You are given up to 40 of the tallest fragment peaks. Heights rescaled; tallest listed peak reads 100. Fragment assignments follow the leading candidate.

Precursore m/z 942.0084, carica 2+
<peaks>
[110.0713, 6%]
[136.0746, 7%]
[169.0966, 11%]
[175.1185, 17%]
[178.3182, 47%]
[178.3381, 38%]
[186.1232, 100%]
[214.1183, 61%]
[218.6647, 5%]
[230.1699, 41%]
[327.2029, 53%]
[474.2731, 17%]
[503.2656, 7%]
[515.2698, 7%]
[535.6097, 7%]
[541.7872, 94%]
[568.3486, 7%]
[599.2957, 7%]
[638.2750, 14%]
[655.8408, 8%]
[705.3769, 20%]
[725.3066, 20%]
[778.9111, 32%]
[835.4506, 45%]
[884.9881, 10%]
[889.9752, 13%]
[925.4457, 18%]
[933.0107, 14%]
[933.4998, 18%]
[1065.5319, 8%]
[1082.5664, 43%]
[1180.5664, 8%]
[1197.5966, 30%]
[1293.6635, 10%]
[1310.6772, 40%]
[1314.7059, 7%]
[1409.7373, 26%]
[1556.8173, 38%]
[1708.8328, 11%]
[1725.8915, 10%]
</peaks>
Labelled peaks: 175.12 y1, 638.28 y6, 725.31 y7, 1082.57 y8, 541.79 y8^2, 1197.60 y9, 599.30 y9^2, 1310.68 y10, 655.84 y10^2, 1409.74 y11, 705.38 y11^2, 1556.82 y12, 778.91 y12^2, 835.45 y13^2, 884.99 y14^2, 214.12 b2, 327.20 b3, 474.27 b4, 1065.53 y8-17, 1180.57 y9-17, 1293.66 y10-17, 186.12 a2, 933.01 precursor-18^2, 933.50 precursor-17^2, 230.17 tag ion
Putative peptide: NVIFVIDK[+229.1629]SGSMMGR - secure
Molecular formula: C79[13C]4H140N21[15N]O23S2
Calculated mass: 1882.0008 Da
Intensity explained: 79%
Protein: Inter-alpha-trypsin inhibitor heavy chain H4 (ITIH4, Q3T052)
Residues: 275-289
Measured neutral mass: 1882.002 Da
Stretches of unproven order: G10-G14

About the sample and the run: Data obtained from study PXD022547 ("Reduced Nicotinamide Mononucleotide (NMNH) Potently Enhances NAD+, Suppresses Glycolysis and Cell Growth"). The origin of the sample is Homo sapiens. Proteolysis was carried out with trypsin. Peptides were fragmented with HCD and the spectra were recorded on Orbitrap Fusion Lumos.